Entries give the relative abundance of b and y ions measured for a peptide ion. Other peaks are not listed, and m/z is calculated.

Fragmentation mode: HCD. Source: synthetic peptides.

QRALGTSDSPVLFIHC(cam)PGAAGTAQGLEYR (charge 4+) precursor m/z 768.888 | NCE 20
(175.119, 3) y1
(338.182, 13) y2
(383.198, 6) y6(2+)
(415.212, 3) b8(2+)
(418.717, 9) y7(2+)
(458.728, 11) b9(2+)
(467.225, 12) y3
(469.241, 5) y8(2+)
(497.751, 6) y9(2+)
(507.254, 7) b10(2+)
(533.270, 3) y10(2+)
(556.788, 14) b11(2+)
(580.309, 10) y4
(613.330, 16) b12(2+)
(627.357, 2) b6
(637.330, 63) y5
(645.826, 3) y13(2+)
(646.328, 7) b18(3+)
(670.007, 12) b19(3+)
(686.865, 10) b13(2+)
(693.686, 13) b20(3+)
(712.693, 7) b21(3+)
(719.702, 4) y20(3+)
(743.407, 8) b14(2+)
(746.376, 11) b22(3+)
(765.389, 100) y6
(811.936, 6) b15(2+)
(829.416, 6) b8
(831.748, 11) b25(3+)
(836.426, 25) y7
(849.748, 3) y24(3+)
(891.951, 8) b16(2+)
(906.450, 2) y26(3+)
(916.448, 22) b9
(924.446, 11) y17(2+)
(937.474, 11) y8
(968.989, 13) b18(2+)
(980.989, 8) y18(2+)
(994.495, 19) y9
(1004.507, 31) b19(2+)
(1013.501, 3) b10
(1040.026, 20) b20(2+)
(1065.532, 8) y10
(1068.536, 16) b21(2+)
(1079.049, 12) y20(2+)
(1112.569, 5) b11
(1119.060, 7) b22(2+)
(1154.579, 7) b23(2+)
(1225.654, 3) b12
(1290.644, 3) y13

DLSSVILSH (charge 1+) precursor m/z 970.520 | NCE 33
(156.077, 100) y1
(229.118, 26) b2
(243.109, 98) y2
(316.150, 19) b3
(356.193, 68) y3
(403.182, 19) b4
(469.277, 43) y4
(502.251, 64) b5
(568.345, 8) y5
(615.335, 38) b6
(655.377, 7) y6
(728.419, 6) b7
(742.409, 5) y7
(815.451, 2) b8
(855.493, 3) y8

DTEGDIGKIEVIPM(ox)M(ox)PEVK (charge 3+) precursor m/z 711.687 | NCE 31
(147.113, 8) y1
(217.082, 16) b2
(246.181, 11) y2
(432.204, 60) y7(2+)
(472.277, 16) y4
(488.746, 2) y8(2+)
(518.173, 10) b5
(529.754, 4) b10(2+)
(579.288, 3) b11(2+)
(619.312, 8) y5
(631.257, 9) b6
(688.278, 4) b7
(766.347, 3) y6
(816.373, 7) b8
(863.400, 100) y7
(894.468, 8) y16(2+)
(929.457, 13) b9
(958.989, 4) y17(2+)
(976.484, 8) y8
(1058.500, 35) b10
(1075.553, 4) y9
(1157.568, 41) b11